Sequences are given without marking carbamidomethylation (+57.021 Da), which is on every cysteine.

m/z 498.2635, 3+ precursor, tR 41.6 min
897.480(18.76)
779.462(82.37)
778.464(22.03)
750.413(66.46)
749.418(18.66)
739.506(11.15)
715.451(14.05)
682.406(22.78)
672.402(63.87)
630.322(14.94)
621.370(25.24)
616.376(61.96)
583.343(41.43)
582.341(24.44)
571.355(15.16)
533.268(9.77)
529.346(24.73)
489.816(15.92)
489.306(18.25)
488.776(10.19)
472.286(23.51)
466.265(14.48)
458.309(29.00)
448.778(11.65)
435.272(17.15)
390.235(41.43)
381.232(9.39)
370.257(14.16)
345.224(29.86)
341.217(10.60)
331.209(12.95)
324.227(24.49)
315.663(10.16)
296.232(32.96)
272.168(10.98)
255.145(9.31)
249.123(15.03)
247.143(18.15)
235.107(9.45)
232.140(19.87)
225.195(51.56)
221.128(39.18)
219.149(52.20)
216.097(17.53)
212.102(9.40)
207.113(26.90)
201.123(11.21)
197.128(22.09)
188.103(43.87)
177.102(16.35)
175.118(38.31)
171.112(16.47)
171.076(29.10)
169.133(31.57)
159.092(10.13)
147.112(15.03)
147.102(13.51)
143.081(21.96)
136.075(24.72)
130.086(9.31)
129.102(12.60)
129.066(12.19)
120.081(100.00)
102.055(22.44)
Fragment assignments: y(1) +R = 175.118, y(2) +G = 232.140, y(3) +L = 345.224, y(4) +L = 458.309, y(5) +A = 529.346, y(6) +S = 616.376, y(7) +V = 715.451, y(9)^2 +SE = 466.265, b(2) +FT = 249.123, a(2) = 221.128, imm E = 102.055, imm F = 120.081
Peptide: FTQANSEVSALLGR
Reliability: almost certain
Alternative assignments: none in contention
Mods: none | Error: +0.3 ppm | Matched intensity: 26% | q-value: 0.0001 | Precursor neutral mass: 1491.769 Da

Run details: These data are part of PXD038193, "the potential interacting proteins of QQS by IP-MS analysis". Source species: Arabidopsis thaliana. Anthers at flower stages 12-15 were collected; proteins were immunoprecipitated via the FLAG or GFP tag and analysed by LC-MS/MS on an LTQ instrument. Experimental condition: material: anthers; time: flower stage 12-15; genotype: QQS overexpression (35S:QQS-GFP); extract: anti-GFP immunoprecipitation. Digestion was done with trypsin. The peptide ions were fragmented by HCD; the mass spectrometer was LTQ.